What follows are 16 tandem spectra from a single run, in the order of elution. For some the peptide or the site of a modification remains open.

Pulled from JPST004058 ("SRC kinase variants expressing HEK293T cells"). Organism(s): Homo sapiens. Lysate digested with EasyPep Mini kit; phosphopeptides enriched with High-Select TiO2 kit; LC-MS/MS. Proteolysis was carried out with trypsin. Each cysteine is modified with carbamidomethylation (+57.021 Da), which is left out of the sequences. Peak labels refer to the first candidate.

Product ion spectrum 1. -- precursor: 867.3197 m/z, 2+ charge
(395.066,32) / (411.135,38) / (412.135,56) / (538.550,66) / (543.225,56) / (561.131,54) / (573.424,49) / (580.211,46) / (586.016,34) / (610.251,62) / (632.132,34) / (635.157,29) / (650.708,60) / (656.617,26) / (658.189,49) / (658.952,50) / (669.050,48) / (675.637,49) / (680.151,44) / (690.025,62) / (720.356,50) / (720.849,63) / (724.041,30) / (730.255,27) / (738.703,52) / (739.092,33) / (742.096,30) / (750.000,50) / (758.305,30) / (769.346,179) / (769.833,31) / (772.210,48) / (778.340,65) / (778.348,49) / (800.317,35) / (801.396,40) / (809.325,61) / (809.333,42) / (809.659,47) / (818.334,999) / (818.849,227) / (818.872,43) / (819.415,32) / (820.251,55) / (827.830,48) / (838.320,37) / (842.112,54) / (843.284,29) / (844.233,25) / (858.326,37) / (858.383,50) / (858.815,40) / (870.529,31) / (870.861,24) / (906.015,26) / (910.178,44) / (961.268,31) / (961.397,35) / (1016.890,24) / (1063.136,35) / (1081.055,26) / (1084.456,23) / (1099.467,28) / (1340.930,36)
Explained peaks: none
Leading candidate: unknown

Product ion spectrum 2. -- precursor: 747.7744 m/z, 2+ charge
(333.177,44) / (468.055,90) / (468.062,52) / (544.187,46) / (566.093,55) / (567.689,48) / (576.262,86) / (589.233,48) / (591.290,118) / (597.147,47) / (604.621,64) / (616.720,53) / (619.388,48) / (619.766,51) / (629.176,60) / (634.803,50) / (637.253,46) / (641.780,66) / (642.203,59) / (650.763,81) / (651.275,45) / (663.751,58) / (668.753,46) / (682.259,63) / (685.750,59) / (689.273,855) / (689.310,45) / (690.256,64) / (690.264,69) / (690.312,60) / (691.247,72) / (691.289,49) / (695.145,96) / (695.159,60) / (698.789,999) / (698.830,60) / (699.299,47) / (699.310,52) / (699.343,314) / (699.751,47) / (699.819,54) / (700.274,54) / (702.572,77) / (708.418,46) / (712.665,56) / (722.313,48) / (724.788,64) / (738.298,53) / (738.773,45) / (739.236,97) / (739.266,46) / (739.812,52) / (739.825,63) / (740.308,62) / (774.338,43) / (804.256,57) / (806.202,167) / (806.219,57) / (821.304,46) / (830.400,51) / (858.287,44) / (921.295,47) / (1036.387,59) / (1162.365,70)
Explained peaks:
333.177  y3 +EGK
576.262  y5 +NE
691.289  y6 +D
858.287  y7 +S(ph)
589.233  y9++ +RY
690.256  y11++ +SD
637.253  b5
804.256  b6 +S(ph)
1162.365  b9 +DNE
821.304  b7-H3PO4
698.789  precursor-H3PO4++
738.773  precursor-H2O++
Leading candidate: DSDRYS(ph)DNEEGK (prob. 70%)

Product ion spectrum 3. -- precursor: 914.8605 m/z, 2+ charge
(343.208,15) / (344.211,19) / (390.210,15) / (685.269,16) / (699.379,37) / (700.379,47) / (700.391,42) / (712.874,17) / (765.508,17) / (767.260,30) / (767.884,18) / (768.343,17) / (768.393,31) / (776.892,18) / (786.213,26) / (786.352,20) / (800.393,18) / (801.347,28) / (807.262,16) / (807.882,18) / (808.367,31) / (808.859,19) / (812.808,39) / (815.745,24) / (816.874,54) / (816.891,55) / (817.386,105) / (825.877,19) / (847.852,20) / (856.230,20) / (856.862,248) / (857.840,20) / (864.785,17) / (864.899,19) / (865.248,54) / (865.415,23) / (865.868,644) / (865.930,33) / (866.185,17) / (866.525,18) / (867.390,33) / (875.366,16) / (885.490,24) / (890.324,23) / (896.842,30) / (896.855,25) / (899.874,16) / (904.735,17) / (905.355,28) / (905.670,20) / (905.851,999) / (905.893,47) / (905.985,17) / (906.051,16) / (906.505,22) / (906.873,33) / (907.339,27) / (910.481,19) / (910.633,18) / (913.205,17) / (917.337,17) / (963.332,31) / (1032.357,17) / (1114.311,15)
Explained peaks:
343.208  y3 +PAR
699.379  y7
963.332  b7
768.393  y8-H3PO4
801.347  y14-H3PO4++
1032.357  b8-H3PO4
865.868  precursor-H3PO4++
905.851  precursor-H2O++
Leading candidate: ES(ph)RS(ph)QSKS(ph)PTGTPAR (prob. 25%) or ES(ph)RSQS(ph)KS(ph)PTGTPAR (prob. 15%) or ESRS(ph)QS(ph)KS(ph)PTGTPAR (prob. 10%)
The site of the modification is ambiguous.

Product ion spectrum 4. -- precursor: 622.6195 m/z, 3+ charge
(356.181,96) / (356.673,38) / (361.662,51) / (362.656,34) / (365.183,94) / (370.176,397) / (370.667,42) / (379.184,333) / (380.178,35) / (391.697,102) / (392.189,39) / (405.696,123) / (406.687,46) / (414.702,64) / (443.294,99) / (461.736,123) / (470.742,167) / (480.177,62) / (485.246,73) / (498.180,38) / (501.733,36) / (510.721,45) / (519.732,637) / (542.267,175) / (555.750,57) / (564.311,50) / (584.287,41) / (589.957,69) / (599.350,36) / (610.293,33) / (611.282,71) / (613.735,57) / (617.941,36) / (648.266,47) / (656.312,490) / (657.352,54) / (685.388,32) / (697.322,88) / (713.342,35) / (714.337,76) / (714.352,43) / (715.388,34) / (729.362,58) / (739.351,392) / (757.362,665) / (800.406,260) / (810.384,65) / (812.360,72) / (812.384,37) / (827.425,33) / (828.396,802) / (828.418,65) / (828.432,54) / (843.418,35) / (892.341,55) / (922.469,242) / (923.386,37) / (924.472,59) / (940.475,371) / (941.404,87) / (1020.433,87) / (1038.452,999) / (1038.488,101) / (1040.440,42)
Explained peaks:
443.294  y4
610.293  y5 +S(ph)
697.322  y6 +S
812.360  y7 +D
406.687  y7++
941.404  y8 +E
1038.452  y9 +P
519.732  y9++
485.246  b4
542.267  b5 +G
656.312  b6 +N
757.362  b7 +T
379.184  b7++
828.396  b8 +A
414.702  b8++
599.350  y6-H3PO4
843.418  y8-H3PO4
923.386  y8-H2O
940.475  y9-H3PO4
1020.433  y9-H2O
470.742  y9-H3PO4++
510.721  y9-H2O++
739.351  b7-H2O
370.176  b7-H2O++
370.667  b7-NH3++
810.384  b8-H2O
405.696  b8-H2O++
729.362  a7
800.406  a8
589.957  precursor-H3PO4+++
Leading candidate: RVNN(deam)GNTAPEDSS(ph)PAKK (prob. 55%) or RVN(deam)NGNTAPEDSS(ph)PAKK (prob. 10%)

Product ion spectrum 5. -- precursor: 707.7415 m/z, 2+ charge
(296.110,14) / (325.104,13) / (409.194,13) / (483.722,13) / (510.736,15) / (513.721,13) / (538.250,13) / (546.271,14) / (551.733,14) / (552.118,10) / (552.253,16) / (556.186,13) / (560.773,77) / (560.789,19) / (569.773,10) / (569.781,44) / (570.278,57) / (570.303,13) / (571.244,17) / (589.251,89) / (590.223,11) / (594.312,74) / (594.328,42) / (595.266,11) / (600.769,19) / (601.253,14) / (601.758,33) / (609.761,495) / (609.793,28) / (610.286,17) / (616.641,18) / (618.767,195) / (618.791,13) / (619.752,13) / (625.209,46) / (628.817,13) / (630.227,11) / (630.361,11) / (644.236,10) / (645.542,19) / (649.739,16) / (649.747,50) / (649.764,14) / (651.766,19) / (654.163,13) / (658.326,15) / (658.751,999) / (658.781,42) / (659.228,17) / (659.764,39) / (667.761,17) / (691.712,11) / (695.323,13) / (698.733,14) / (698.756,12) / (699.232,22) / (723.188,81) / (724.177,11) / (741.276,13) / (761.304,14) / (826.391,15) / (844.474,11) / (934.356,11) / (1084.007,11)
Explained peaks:
594.312  y5
761.304  y6 +S(ph)
654.163  b4
409.194  y3-NH3
826.391  y7-H3PO4
556.186  b4-H3PO4
723.188  b5-H3PO4
296.110  a2
658.751  precursor-H3PO4++
698.733  precursor-H2O++
699.232  precursor-NH3++
Leading candidate: S(ph)RS(ph)YS(ph)PAHNR (prob. 45%) or S(ph)RSY(ph)S(ph)PAHNR (prob. 5%)
The site of the modification is ambiguous.

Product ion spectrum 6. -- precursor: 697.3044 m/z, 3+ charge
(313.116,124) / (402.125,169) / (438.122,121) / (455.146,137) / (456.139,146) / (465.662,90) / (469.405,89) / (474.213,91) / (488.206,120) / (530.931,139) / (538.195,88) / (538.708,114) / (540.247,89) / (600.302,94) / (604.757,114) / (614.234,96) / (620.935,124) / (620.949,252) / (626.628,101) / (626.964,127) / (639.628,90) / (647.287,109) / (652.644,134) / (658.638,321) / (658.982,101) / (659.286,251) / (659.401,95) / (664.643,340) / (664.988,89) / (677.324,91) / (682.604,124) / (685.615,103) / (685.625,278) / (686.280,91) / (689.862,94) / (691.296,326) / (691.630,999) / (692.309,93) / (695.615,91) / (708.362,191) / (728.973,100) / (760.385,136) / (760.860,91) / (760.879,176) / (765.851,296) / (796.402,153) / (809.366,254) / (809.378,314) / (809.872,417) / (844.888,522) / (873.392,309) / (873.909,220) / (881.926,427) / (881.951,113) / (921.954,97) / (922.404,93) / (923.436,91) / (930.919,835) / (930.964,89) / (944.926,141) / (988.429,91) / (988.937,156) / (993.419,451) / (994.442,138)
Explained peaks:
765.851  y13++
809.366  y14++ +S
844.888  y15++ +A
873.392  y16++ +G
930.919  y17++ +N(deam)
988.429  y18++ +D
659.286  y18+++
402.125  b4
474.213  y4-H2O
760.385  y14-H3PO4++
881.926  y17-H3PO4++
922.404  y17-NH3++
455.146  b5-H2O
456.139  b5-NH3
664.643  precursor-H3PO4+++
691.296  precursor-H2O+++
691.630  precursor-NH3+++
809.872  y14++ isotope
988.937  y18++ isotope
Leading candidate: NDN(deam)GASGQTS(ph)ESIKKSEEK (prob. 55%)

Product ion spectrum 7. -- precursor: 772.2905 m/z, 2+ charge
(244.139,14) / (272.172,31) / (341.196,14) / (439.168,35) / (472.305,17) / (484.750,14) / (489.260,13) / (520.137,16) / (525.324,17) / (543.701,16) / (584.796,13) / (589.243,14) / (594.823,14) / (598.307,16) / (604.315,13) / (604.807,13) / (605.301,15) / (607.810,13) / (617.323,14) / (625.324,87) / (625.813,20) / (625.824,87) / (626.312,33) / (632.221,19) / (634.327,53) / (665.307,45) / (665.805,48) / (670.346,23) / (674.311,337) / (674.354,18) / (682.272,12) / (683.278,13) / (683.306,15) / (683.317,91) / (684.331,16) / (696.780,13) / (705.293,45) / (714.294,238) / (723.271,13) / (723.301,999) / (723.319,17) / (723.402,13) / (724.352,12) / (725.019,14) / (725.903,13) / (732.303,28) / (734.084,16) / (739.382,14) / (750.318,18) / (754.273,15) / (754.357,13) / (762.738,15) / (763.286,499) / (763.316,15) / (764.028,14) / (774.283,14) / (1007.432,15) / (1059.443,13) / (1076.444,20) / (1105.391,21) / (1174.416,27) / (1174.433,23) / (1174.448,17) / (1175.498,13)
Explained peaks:
272.172  y2 +PR
439.168  y3 +S(ph)
1105.391  b8
341.196  y3-H3PO4
750.318  y6-H3PO4
598.307  b5-H3PO4
1007.432  b8-H3PO4
1174.433  b9-H3PO4
723.301  precursor-H3PO4++
763.286  precursor-H2O++
244.139  RS internal
Leading candidate: ES(ph)RRSES(ph)LS(ph)PR (prob. 20%) or ESRRS(ph)ES(ph)LS(ph)PR (prob. 20%) or ES(ph)RRS(ph)ESLS(ph)PR (prob. 10%)
The site of the modification is ambiguous.

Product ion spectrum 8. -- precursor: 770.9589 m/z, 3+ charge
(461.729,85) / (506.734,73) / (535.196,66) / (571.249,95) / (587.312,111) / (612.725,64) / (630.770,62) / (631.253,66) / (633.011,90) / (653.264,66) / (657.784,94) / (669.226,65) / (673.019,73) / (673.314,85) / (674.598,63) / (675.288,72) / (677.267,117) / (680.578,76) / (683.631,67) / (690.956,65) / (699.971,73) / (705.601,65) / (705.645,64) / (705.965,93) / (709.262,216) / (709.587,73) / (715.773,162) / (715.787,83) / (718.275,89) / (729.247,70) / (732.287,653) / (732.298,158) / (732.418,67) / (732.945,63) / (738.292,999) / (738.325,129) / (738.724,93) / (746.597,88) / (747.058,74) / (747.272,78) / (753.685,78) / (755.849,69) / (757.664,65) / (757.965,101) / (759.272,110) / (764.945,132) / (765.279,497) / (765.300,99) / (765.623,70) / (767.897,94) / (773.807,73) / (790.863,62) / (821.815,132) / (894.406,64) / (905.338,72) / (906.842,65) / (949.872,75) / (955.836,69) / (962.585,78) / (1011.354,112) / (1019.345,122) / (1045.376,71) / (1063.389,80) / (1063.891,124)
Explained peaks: none
Leading candidate: unknown

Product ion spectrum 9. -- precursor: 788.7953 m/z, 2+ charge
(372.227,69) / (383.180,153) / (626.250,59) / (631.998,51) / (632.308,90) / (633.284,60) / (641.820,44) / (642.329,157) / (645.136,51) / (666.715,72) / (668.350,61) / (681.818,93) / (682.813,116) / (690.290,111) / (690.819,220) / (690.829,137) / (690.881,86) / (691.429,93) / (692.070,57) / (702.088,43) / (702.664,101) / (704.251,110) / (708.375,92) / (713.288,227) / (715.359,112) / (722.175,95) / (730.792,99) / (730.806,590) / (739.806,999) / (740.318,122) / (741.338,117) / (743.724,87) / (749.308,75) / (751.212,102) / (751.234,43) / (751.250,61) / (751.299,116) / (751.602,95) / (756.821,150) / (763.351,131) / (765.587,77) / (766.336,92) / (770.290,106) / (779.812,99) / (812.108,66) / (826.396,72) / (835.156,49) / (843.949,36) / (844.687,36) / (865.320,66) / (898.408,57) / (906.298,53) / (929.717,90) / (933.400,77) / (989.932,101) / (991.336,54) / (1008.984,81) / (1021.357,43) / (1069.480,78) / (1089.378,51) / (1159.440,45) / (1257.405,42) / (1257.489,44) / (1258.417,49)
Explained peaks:
372.227  y3 +PQK
626.250  y5 +SS(ph)
713.288  y6 +S
1257.405  y10
751.212  b5
1159.440  y10-H3PO4
766.336  b6-H3PO4
1021.357  b8-NH3
739.806  precursor-H3PO4++
1258.417  y10 isotope
Leading candidate: RYPS(ph)S(ph)ISSS(ph)PQK (prob. 25%) or RYPS(ph)S(ph)ISS(ph)SPQK (prob. 10%)
The site of the modification is ambiguous.

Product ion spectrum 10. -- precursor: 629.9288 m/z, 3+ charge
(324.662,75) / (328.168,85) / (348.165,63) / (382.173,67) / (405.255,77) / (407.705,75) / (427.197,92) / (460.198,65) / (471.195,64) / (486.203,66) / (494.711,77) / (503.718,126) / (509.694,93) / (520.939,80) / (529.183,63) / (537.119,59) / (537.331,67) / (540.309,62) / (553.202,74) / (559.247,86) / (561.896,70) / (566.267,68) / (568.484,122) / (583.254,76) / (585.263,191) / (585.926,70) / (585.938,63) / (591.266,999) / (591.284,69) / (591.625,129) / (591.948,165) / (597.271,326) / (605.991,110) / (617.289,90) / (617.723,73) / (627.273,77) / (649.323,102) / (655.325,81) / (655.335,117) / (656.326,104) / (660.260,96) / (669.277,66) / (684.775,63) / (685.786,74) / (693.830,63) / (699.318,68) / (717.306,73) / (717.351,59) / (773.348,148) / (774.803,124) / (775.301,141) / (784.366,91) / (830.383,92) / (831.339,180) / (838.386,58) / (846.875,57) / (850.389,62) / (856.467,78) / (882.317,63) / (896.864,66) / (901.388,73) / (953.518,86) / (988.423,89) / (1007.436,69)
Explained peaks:
324.662  y5++
382.173  y6++ +D
850.389  y7 +S
774.803  y13++
831.339  y14++ +I
540.309  b5
655.325  b6 +D
784.366  b7 +E
460.198  y8-H3PO4++
503.718  y9-H3PO4++
669.277  y12-H3PO4++
846.875  y15-H3PO4++
597.271  precursor-H3PO4+++
775.301  y13++ isotope
Leading candidate: PEILSDESS(ph)SDEDEKK (prob. 50%) or PEILSDES(ph)SSDEDEKK (prob. 35%) or PEILSDESSS(ph)DEDEKK (prob. 10%)
The site of the modification is ambiguous.

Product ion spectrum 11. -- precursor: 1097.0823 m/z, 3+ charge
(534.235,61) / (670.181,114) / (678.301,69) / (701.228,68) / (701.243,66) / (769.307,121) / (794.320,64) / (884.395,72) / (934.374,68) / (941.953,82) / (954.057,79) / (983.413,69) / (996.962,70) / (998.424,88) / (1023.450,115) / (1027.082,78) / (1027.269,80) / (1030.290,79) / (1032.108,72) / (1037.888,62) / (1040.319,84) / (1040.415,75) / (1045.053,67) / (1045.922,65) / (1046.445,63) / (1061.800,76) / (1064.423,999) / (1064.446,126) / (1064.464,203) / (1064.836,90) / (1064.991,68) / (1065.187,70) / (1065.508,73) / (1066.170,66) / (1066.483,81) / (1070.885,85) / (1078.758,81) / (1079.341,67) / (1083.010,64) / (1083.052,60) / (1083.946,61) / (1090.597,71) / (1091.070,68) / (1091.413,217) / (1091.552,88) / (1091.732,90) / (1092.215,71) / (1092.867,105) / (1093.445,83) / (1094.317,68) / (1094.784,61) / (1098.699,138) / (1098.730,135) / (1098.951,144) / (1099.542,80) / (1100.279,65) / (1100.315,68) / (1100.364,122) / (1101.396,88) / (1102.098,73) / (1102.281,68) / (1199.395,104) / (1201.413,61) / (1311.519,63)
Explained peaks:
534.235  y4
701.243  y5 +S(ph)
678.301  y10++
1045.922  y16++
670.181  b5
1199.395  b9
769.307  b12++ +PQL
1101.396  b17-H2O++
1064.423  precursor-H3PO4+++
1091.070  precursor-H2O+++
1091.413  precursor-NH3+++
Leading candidate: MQNT(ph)DDEERPQLS(ph)DDERQQLS(ph)EEEK (prob. 30%)

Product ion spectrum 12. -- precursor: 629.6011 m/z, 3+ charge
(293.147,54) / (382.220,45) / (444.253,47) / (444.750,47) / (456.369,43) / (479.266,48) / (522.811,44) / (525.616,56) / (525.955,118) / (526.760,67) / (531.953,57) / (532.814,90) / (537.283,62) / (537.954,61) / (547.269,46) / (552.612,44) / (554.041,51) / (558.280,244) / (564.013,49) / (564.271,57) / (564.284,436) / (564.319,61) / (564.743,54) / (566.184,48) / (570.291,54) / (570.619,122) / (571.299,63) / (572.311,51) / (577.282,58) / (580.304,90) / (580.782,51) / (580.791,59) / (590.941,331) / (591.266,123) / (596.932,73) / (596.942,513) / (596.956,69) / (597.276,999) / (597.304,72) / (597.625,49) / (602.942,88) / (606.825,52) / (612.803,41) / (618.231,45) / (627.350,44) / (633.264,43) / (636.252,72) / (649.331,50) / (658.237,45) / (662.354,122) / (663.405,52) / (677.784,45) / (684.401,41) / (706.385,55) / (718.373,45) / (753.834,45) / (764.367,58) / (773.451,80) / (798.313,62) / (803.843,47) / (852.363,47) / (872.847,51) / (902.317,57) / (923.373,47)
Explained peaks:
662.354  y6
444.253  y8++ +PK
577.282  y10++ +VS(ph)
753.834  y13++ +VSS(ph)
382.220  b4-H3PO4
636.252  b6-H3PO4
902.317  b8-H3PO4
596.942  precursor-H3PO4+++
444.750  y8++ isotope
597.276  precursor-H3PO4+++ isotope
Leading candidate: RGS(ph)VSS(ph)VS(ph)PKPPSSFK (prob. 25%) or RGS(ph)VS(ph)SVS(ph)PKPPSSFK (prob. 20%) or RGSVS(ph)S(ph)VS(ph)PKPPSSFK (prob. 10%)
The site of the modification is ambiguous.

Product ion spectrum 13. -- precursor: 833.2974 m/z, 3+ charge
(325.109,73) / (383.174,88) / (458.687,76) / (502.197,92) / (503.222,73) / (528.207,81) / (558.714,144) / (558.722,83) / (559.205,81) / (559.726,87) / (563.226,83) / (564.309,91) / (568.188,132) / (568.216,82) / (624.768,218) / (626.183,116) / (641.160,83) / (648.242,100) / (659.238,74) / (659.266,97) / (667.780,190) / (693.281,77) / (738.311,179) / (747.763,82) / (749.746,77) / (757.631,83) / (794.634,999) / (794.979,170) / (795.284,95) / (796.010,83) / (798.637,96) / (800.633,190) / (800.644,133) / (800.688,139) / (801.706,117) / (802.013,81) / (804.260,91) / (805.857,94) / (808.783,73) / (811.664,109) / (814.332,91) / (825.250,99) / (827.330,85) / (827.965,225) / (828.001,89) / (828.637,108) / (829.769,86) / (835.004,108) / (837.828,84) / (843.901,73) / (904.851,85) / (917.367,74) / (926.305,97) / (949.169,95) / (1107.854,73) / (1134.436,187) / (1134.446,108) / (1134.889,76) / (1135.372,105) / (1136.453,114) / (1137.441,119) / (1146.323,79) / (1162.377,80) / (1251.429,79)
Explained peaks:
825.250  y7
926.305  y8 +T
626.183  y11++ +SS(ph)A
458.687  b8++
502.197  b9++ +S
1134.436  b10 +M
667.780  b12++ +IS
1146.323  y10-H2O
1162.377  y21-H2O++
558.714  b10-H2O++
559.205  b10-NH3++
659.266  b12-NH3++
800.633  precursor-H3PO4+++
Leading candidate: RDDIEDGDSMISS(ph)ATS(ph)DTGS(ph)AK (prob. 20%) or RDDIEDGDSMISS(ph)ATS(ph)DT(ph)GSAK (prob. 10%) or RDDIEDGDSMISS(ph)ATSDT(ph)GS(ph)AK (prob. 5%) or RDDIEDGDSMISS(ph)AT(ph)S(ph)DTGSAK (prob. 5%)
The site of the modification is ambiguous.

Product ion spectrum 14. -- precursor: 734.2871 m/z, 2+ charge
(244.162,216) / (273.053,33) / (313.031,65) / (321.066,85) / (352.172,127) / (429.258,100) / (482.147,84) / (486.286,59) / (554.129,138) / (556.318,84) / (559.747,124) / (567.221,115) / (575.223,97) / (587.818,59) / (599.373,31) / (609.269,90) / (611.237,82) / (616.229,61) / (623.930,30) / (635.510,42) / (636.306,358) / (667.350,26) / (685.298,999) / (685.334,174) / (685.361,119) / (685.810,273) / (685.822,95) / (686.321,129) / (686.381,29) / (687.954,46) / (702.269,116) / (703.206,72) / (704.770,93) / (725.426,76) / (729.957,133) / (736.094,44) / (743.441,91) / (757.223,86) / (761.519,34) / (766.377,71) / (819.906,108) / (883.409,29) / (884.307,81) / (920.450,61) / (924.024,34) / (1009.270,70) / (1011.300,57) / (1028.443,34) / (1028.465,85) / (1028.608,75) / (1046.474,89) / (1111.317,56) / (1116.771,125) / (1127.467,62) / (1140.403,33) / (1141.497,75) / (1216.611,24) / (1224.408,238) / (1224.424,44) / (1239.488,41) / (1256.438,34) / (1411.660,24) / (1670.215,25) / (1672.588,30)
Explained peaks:
244.162  y2 +PK
486.286  y4 +EI
599.373  y5 +L
766.377  y6 +S(ph)
920.450  y8 +PG
1111.317  b9
1224.408  b10 +I
725.426  y7-H3PO4
884.307  b8-H3PO4
685.298  precursor-H3PO4++
Leading candidate: RGS(ph)S(ph)PGS(ph)LEIPK (prob. 95%)

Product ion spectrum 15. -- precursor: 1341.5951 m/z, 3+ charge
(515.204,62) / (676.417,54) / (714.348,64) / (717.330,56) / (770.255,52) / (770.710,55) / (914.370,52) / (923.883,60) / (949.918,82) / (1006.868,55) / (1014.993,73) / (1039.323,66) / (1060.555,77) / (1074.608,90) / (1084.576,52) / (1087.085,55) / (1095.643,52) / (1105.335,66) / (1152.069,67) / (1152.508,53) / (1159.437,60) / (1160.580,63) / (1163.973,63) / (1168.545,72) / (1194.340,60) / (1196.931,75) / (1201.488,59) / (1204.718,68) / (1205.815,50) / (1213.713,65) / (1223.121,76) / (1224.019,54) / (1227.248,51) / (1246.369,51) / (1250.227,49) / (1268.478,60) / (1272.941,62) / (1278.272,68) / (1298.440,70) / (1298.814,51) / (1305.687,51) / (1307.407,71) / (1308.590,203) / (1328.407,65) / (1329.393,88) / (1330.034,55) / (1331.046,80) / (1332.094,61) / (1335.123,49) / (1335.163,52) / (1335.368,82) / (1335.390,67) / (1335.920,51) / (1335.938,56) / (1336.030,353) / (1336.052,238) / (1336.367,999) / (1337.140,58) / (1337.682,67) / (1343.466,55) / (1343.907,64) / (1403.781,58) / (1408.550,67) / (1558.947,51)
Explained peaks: none
Leading candidate: no reliable match

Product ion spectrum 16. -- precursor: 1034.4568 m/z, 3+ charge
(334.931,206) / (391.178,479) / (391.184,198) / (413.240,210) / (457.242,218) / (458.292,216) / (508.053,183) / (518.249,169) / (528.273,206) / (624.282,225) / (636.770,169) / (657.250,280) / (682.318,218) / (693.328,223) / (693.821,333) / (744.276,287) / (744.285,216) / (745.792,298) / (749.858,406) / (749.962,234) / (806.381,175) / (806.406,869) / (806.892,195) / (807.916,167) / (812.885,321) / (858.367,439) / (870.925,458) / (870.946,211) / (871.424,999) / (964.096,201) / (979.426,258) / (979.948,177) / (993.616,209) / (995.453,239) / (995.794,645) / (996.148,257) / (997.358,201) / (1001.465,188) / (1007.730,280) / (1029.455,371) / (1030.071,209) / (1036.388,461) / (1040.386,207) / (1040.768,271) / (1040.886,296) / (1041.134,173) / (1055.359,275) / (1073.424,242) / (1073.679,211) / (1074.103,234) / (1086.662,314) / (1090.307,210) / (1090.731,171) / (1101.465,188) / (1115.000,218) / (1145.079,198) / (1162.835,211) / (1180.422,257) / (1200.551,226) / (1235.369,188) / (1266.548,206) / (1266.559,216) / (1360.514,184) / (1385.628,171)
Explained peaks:
391.184  y3 +DEK
657.250  y5 +S(ph)V
744.285  y6 +S
1073.424  y9 +DTL
1360.514  y12 +GDD
858.367  y15++ +LLE
979.426  y17++ +EI
457.242  b5
1029.455  b10
1385.628  b13 +NEI
682.318  b7-NH3
1001.465  precursor-H3PO4+++
Leading candidate: SQALGNQNSENEILLEGDDDTLSS(ph)VDEK as its M+1 isotope (prob. 55%) or SQALGNQNSENEILLEGDDDTLS(ph)SVDEK as its M+1 isotope (prob. 30%)
The site of the modification is ambiguous.